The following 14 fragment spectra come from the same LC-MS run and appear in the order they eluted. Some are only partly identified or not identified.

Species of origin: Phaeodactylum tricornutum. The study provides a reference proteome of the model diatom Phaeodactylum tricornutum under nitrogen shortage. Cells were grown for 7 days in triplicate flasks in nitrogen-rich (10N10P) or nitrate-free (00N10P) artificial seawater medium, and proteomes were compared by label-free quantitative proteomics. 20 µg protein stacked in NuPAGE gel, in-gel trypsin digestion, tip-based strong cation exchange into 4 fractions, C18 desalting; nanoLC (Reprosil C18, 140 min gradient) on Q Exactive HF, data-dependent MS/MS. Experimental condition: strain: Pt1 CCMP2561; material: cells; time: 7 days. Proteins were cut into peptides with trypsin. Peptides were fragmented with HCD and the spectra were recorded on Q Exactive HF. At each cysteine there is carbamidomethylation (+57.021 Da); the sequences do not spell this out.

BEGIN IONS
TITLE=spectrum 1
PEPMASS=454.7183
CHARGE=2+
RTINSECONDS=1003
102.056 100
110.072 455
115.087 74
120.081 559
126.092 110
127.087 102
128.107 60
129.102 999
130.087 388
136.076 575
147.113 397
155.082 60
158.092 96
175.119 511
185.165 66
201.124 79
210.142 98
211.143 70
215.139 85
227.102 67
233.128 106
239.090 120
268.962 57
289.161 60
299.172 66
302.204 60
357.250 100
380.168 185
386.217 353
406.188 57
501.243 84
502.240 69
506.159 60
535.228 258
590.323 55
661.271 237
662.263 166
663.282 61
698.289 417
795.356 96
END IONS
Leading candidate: IPYEACR
How sure: 85%
Alternatives: none of these (prob. 15%)
Precursor error: -0.2 ppm; Matched intensity: 29%; Cleavages seen: 5 of 6
Annotated peaks: 175.12: y1; 406.19: y3; 535.23: y4; 698.29: y5; 795.36: y6; 211.14: b2; 158.09: y1-NH3; 102.06: imm E; 136.08: imm Y

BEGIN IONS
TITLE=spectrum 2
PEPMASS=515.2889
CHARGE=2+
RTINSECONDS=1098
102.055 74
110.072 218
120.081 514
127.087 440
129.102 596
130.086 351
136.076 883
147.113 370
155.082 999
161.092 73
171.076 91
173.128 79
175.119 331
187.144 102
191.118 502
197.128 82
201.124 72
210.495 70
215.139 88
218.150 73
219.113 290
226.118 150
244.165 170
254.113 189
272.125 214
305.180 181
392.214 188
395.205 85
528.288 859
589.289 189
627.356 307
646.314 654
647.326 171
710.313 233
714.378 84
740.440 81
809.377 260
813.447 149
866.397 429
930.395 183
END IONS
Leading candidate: TSTIVPQAGR
How sure: 90%
Precursor error: +1.7 ppm; Matched intensity: 18%; Cleavages seen: 4 of 9
Annotated peaks: 175.12: y1; 528.29: y5; 627.36: y6; 740.44: y7; 171.08: b2-H2O; 272.13: b3-H2O; 161.09: a2

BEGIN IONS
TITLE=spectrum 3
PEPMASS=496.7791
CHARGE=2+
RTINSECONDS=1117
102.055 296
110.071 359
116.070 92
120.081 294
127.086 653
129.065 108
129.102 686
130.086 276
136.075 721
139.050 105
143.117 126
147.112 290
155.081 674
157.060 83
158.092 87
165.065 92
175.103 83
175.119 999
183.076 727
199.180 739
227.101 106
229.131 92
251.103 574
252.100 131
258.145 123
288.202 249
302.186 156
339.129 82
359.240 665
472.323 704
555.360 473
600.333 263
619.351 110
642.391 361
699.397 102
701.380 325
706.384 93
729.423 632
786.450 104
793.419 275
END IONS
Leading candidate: not identified

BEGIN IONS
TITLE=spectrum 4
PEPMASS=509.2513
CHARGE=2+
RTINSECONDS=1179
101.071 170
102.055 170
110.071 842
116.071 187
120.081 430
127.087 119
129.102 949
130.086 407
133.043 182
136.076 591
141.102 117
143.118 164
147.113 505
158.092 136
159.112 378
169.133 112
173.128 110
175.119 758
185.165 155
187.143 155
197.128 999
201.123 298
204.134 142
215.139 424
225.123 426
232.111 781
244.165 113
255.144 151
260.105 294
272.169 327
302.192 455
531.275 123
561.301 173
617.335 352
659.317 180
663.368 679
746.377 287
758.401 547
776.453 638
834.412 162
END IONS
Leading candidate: CVVQCVPR
How sure: 90%
Precursor error: -1.5 ppm; Matched intensity: 26%; Cleavages seen: 5 of 7
Annotated peaks: 175.12: y1; 272.17: y2; 531.28: y4; 659.32: y5; 758.40: y6; 260.11: b2; 158.09: y1-NH3; 255.14: y2-NH3; 133.04: a1; 232.11: a2; 101.07: imm Q

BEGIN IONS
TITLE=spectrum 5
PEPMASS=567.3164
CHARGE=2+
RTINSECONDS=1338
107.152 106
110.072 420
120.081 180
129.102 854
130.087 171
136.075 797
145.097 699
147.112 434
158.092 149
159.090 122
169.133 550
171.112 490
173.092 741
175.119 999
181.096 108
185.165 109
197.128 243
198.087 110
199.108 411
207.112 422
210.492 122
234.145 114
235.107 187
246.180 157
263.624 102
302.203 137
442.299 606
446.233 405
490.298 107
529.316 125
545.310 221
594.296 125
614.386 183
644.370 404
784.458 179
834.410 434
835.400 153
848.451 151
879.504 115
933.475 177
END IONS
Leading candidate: TAISM(+15.99)TAPVVK
How sure: 95%
Precursor error: +1.8 ppm; Matched intensity: 34%; Cleavages seen: 6 of 10
Annotated peaks: 147.11: y1; 246.18: y2; 442.30: y4; 614.39: y6; 848.45: y8; 173.09: b2; 129.10: y1-H2O; 130.09: y1-NH3; 784.46: y8-CH4SO; 145.10: a2

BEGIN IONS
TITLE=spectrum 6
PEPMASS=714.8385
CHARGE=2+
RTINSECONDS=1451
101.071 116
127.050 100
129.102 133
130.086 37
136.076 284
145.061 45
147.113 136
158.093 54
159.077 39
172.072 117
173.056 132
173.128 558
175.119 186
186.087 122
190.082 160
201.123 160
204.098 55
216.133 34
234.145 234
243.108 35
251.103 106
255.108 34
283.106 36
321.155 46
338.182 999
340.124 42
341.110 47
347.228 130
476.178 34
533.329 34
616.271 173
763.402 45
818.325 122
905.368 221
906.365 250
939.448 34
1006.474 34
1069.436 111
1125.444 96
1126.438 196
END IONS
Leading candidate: SLGTNEM(+15.99)M(+15.99)SVLSK
How sure: 80%
Alternatives: none of these (prob. 20%)
Annotated peaks: 147.11: y1; 234.15: y2; 347.23: y3; 533.33: y5; 201.12: b2; 129.10: y1-H2O; 130.09: y1-NH3; 216.13: y2-H2O; 763.40: y7-CH4SO; 173.13: a2

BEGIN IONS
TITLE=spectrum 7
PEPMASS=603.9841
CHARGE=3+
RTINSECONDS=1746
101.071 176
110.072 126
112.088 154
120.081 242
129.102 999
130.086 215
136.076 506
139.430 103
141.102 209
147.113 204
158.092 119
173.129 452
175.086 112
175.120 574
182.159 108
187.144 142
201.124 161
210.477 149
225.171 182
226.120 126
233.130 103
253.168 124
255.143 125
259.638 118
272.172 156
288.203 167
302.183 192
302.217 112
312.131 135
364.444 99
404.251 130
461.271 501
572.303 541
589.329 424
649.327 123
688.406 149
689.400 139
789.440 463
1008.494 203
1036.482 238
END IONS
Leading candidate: unidentified

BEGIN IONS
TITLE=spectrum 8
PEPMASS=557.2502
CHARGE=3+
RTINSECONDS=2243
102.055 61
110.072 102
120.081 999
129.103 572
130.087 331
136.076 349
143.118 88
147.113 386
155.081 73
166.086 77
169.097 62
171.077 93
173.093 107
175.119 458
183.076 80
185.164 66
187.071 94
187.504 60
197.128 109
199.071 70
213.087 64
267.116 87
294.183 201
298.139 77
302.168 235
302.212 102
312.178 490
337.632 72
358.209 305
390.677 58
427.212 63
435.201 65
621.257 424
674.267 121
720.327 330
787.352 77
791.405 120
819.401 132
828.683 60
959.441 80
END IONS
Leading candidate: ESVM(+15.99)FTATLSCDHR
How sure: 90%
Precursor error: +3.1 ppm; Matched intensity: 34%; Cleavages seen: 5 of 13
Annotated peaks: 175.12: y1; 312.18: y2; 674.27: y5; 787.35: y6; 959.44: y8; 199.07: b2-H2O; 298.14: b3-H2O; 102.06: a1; 110.07: imm H; 120.08: imm F

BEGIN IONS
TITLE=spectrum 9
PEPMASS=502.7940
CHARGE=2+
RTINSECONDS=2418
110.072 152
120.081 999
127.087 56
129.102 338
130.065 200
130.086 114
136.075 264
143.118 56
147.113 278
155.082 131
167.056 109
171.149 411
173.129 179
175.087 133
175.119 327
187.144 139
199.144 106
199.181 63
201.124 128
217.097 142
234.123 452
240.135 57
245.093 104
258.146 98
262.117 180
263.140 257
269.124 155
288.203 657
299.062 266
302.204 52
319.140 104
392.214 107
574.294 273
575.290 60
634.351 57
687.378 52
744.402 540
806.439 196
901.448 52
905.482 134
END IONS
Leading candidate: VVTACTLLK
How sure: 55%
Alternatives: none of these (prob. 45%)
Annotated peaks: 147.11: y1; 634.35: y5; 806.44: y7; 199.14: b2; 129.10: y1-H2O; 130.09: y1-NH3; 687.38: y6-H2O; 171.15: a2

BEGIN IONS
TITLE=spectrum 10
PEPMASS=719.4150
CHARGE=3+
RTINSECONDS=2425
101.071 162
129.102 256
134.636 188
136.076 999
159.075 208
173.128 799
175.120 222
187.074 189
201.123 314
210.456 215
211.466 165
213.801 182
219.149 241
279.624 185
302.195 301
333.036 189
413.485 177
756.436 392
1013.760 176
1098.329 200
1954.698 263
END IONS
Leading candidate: unknown

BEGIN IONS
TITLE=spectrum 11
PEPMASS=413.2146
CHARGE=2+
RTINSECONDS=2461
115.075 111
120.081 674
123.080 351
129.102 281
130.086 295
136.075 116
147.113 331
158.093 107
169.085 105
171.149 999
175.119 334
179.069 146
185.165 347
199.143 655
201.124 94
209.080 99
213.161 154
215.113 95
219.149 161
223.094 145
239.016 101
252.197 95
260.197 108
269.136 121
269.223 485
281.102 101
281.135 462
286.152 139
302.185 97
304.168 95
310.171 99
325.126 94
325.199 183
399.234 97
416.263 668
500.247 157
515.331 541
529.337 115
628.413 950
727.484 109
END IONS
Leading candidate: no confident match

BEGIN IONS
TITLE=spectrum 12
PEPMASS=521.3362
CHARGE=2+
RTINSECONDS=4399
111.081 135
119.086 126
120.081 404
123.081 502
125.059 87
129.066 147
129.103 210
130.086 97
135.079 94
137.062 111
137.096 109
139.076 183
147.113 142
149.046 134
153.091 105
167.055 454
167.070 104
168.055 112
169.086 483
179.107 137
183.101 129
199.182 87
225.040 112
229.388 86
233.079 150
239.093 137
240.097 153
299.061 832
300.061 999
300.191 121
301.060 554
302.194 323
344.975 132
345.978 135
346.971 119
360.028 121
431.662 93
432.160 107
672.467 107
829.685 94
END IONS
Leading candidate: not identified

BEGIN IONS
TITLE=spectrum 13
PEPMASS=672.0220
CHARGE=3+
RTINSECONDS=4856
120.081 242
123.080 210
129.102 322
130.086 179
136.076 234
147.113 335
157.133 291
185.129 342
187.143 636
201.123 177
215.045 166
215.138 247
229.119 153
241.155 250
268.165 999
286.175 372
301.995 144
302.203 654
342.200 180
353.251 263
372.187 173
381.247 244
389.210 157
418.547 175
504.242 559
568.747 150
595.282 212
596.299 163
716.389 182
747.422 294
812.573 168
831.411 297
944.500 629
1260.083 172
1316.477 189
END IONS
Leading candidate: none found

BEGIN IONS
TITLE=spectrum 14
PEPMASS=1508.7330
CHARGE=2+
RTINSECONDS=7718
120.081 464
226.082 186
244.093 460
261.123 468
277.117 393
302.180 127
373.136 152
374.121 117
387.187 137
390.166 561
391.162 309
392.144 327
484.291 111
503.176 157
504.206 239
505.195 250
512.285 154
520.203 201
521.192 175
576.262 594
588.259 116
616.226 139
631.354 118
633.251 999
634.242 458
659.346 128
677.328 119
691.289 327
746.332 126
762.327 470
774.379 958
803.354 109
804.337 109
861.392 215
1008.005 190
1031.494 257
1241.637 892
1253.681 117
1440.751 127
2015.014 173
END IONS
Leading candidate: no reliable match